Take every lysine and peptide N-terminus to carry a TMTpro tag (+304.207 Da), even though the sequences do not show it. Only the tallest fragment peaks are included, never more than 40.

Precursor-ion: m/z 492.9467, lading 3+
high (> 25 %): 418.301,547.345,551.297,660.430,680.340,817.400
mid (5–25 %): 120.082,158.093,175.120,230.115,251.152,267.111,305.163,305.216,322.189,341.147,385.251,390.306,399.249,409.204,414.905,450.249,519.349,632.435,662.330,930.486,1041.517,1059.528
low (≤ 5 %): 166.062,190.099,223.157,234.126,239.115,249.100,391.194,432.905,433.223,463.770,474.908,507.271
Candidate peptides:
- IELHETQFR	high, 99%
PTMs: only the fixed ones; Molecular formula: C60[13C]7H106N16[15N]2O19; Theoretical neutral mass: 1475.8057 Da; Explained intensity: 93%; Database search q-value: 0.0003; Protein: Calcipressin-2 (Rcan2, Q9JHG2); Residues: 69-77; Order not shown by the fragments: none
Peaks accounted for: b2 (547.345), y5 (680.340), b3 (660.430), y4 (551.297), y6 (817.400), b1 (418.301), y6++ (409.204), y1 (175.120), y8 (1059.528), y5-H2O (662.330), a3 (632.435), y7 (930.486), int(HE) (267.111), y2-NH3 (305.163), imm(F) (120.082), a1 (390.306), y1-NH3 (158.093), y3 (450.249), b4++ (399.249), a2 (519.349), whole tag (305.216), int(LH) (251.152), y2 (322.189), int(TQ) (230.115), y8-H2O (1041.517), int(LH-CO) (223.157), y3-NH3 (433.223), int(HE-CO) (239.115), int(HE-H2O) (249.100), b5++ (463.770)

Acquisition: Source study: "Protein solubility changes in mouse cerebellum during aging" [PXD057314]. The sample under study is from Mus musculus. The sample: run type: fraction series; material: cerebellum; fraction: 64. Protein cleavage by trypsin. The peptide ions were fragmented by HCD; the mass spectrometer was Orbitrap Exploris 480.